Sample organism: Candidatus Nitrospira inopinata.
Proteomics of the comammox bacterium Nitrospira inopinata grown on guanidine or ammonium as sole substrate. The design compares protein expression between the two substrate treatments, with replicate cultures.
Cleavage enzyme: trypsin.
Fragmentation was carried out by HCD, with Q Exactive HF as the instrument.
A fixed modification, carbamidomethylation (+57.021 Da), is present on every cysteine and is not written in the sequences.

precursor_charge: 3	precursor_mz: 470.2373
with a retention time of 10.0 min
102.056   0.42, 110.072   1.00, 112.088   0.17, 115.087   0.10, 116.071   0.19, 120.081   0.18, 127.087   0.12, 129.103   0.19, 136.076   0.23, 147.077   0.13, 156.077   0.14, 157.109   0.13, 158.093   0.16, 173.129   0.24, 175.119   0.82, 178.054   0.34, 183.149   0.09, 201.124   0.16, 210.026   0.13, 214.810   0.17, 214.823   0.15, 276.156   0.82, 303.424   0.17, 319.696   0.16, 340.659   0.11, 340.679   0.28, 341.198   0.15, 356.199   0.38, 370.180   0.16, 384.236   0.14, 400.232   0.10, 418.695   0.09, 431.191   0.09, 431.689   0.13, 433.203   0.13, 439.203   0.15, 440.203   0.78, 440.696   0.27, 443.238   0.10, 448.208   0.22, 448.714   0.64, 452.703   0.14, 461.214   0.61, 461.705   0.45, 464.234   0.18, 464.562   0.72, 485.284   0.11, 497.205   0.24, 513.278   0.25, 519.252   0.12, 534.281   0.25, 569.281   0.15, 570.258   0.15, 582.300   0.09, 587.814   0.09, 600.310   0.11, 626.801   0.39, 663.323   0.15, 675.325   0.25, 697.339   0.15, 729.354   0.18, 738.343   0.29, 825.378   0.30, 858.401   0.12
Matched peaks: 175.119 [y1], 276.156 [y4++], 340.679 [y5++], 448.714 [y7++], 570.258 [y9++], 626.801 [y10++], 384.236 [b3], 513.278 [b4], 600.310 [b5], 729.354 [b6], 858.401 [b7], 157.109 [y1-H2O], 158.093 [y1-NH3], 534.281 [y4-NH3], 663.323 [y5-NH3], 440.203 [y7-NH3++], 127.087 [b2-NH3++], 582.300 [b5-H2O], 485.284 [a4], 464.234 [prec-H2O+++], 464.562 [prec-NH3+++], 102.056 [imm E], 112.088 [imm R-NH3], 136.076 [imm Y]
Sequence: RLNESEEGRYR, probability 0.99
Formula: C57H93N21O21; Precursor error: +3.2 ppm; Share of listed intensity explained: 47%; Backbone bonds with an ion: 8 of 10; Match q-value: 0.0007; Observed mass: 1407.690 Da; Order taken from the database: G8-Y10